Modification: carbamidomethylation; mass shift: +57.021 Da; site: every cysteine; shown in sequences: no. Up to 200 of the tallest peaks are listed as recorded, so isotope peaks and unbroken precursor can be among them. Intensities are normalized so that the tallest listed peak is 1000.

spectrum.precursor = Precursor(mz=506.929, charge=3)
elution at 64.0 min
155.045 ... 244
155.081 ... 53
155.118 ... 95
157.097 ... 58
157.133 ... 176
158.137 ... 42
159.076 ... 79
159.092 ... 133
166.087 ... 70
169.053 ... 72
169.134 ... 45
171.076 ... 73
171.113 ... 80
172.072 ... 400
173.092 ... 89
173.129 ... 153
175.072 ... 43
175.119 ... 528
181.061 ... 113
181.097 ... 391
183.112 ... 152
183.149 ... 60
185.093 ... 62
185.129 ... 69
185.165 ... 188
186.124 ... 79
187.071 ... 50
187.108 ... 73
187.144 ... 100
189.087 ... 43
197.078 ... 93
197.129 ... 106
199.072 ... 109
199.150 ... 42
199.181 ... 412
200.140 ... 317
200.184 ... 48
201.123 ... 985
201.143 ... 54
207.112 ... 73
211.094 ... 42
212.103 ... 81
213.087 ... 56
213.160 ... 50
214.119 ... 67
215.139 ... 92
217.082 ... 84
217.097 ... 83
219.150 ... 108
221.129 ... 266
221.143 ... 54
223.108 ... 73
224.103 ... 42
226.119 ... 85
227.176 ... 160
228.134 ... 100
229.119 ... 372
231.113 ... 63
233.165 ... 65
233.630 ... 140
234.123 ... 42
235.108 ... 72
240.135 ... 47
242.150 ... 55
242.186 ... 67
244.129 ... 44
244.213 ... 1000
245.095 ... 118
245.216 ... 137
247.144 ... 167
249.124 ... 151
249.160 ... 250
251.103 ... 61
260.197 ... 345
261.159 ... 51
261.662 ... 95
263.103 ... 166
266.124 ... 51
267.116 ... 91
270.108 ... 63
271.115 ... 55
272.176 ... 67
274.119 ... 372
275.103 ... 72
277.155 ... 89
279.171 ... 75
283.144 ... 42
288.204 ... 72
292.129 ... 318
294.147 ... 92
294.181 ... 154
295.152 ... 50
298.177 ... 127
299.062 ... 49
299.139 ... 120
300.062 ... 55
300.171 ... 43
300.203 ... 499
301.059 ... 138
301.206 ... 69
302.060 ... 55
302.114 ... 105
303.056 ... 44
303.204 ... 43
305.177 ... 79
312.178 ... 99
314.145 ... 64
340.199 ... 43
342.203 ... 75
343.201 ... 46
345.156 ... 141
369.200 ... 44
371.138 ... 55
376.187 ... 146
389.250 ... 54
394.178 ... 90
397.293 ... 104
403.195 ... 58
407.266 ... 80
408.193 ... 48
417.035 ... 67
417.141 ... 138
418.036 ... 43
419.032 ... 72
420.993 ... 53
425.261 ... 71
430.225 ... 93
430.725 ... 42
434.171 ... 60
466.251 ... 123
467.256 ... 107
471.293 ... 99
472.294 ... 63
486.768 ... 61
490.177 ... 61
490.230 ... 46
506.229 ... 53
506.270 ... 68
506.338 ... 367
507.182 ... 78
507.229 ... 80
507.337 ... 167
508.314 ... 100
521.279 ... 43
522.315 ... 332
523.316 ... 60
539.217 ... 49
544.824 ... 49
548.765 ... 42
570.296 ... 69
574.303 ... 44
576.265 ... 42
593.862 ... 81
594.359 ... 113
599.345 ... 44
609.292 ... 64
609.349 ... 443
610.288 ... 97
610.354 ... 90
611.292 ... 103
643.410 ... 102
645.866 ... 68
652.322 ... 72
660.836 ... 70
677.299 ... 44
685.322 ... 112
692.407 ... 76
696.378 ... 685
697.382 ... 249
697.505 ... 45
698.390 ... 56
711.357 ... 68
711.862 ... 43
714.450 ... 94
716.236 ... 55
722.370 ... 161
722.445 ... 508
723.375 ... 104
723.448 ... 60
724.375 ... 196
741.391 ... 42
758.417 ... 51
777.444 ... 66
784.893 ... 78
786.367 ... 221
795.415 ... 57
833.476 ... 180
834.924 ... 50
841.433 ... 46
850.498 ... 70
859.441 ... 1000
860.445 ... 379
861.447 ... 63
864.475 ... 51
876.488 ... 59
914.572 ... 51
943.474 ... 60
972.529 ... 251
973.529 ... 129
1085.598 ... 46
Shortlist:
#1 GNFDIIYSSPLHR (very strong, 99%)
PTMs: none; Monoisotopic mass: 1517.7627 Da; Share of listed intensity explained: 25%; Cleavages seen: 10 of 12; Source protein: Phosphoglycerate mutase family protein (EHI_129820, C4M5P9); Organism: Entamoeba histolytica; Measured neutral mass: 1517.765 Da; Order not fixed by the main ion series: G1-N2, F3-D4
Matched peaks:
m/z 859.441: y7
m/z 696.378: y6
m/z 175.119: y1
m/z 609.349: y5
m/z 172.072: b2
m/z 860.445: y7 M+1
m/z 522.315: y4
m/z 972.529: y8
m/z 697.382: y6 M+1
m/z 155.045: b2-NH3
m/z 722.370: y12-H2O 2+
m/z 376.187: internal FDI
m/z 417.141: b4-NH3
m/z 973.529: y8 M+1
m/z 298.177: internal SPL
m/z 302.114: b3-NH3
m/z 312.178: y2
m/z 261.662: y4 2+
m/z 430.225: y7 2+
m/z 610.354: y5 M+1
m/z 305.177: y5 2+
m/z 342.203: internal DII
m/z 425.261: y3
m/z 861.447: y7 M+2
m/z 486.768: y8 2+
m/z 523.316: y4 M+1
m/z 434.171: b4
m/z 698.390: y6 M+2
m/z 490.230: internal NFDI
m/z 841.433: y7-H2O
m/z 430.725: y7 2+ M+1

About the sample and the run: In terms of species, the sample is from Entamoeba histolytica HM-1:IMSS. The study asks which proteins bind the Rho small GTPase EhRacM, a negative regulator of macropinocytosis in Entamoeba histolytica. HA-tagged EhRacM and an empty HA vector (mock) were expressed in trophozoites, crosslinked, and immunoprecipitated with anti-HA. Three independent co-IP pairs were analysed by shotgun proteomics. Protease: trypsin. The experiment used Orbitrap Fusion Lumos as its mass spectrometer.